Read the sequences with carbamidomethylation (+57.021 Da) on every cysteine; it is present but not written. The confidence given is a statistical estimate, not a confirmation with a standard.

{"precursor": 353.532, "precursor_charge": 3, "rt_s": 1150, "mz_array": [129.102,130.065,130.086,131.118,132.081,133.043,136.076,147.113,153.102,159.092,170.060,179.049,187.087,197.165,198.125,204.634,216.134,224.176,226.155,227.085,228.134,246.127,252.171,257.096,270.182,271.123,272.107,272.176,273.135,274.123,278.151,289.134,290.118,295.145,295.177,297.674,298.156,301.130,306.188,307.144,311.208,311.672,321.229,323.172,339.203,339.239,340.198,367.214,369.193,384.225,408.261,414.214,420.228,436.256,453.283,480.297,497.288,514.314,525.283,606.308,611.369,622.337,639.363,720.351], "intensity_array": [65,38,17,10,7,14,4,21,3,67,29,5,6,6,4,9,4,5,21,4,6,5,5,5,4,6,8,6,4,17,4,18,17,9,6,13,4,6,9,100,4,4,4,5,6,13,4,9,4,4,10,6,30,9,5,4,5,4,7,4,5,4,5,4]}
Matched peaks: 307.144: y2 | 159.092: imm. W | 129.102: y1-H2O | 420.228: y3 | 147.113: y1 | 226.155: b2 | 289.134: y2-H2O | 290.118: y2-NH3 | 274.123: internal IC | 130.086: y1-NH3 | 133.043: imm. C(cam) | 339.239: b3 | 436.256: b4-NH3 | 295.145: y4-NH3²⁺ | 414.214: internal INW | 228.134: internal IN | 301.130: internal NW | 246.127: internal IC-CO | 611.369: a5 | 639.363: b5 | 453.283: b4 | 606.308: y4 | 321.229: b3-H2O | 311.672: b5-NH3²⁺ | 273.135: internal NW-CO | 720.351: y5 | 622.337: b5-NH3
Candidate peptides:
- PKINWICK: secure
Matched intensity: 64% | Cleavages seen: 6 of 7 | From protein: Large ribosomal subunit protein eL15 (RpL15, O17445) | Protein's organism: Drosophila melanogaster | Neutral mass: 1057.574 Da | Peptide ends: one end was not made by the enzyme | Order not fixed by the main ion series: P1-K2

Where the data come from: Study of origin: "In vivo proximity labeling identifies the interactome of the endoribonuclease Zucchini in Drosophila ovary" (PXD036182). The sample derives from Drosophila melanogaster. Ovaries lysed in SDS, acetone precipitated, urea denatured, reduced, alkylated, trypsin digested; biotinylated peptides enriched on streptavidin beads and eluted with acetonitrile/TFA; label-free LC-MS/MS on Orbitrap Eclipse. Sample details: material: ovary; genotype: transgenic Zucchini-TurboID; treatment: bait: Zucchini-TurboID; extract: streptavidin-enriched biotinylated peptides. Protease for the digest: trypsin. Instrument: Orbitrap Eclipse, HCD.